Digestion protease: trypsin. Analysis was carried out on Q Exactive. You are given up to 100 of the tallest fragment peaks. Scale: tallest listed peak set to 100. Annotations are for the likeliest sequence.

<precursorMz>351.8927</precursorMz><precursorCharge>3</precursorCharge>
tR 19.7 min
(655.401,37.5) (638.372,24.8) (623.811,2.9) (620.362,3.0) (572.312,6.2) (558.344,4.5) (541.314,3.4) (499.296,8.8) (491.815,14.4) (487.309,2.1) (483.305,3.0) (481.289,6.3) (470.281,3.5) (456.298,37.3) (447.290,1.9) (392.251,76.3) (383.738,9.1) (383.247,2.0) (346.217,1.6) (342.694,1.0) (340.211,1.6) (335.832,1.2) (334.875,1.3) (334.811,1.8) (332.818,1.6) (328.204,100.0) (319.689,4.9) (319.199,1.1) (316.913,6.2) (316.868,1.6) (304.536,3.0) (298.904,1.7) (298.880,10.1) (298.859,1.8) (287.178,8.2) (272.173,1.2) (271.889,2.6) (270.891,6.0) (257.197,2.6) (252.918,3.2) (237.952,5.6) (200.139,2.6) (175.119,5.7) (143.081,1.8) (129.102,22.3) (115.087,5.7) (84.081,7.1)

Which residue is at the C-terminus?
R, arginine.

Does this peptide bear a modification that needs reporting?
Negative.

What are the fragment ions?
328.20 -> y6++ | 392.25 -> y7++ | 655.40 -> y6 | 456.30 -> y8++ | 638.37 -> y6-NH3 | 491.82 -> y9++ | 383.74 -> y7-NH3++ | 84.08 -> imm(K-NH3) | 481.29 -> PAGVR internal | 115.09 -> a2 | 175.12 -> y1 | 319.69 -> y6-NH3++ | 558.34 -> y5 | 470.28 -> y4-NH3 | 304.54 -> y8+++ | 483.31 -> y9-NH3++ | 257.20 -> KK internal | 200.14 -> b4++ | 487.31 -> y4 | 143.08 -> b2 | 346.22 -> precursor-NH3+++

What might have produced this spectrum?
#1 AAKKPAGVRR (prob. 99%)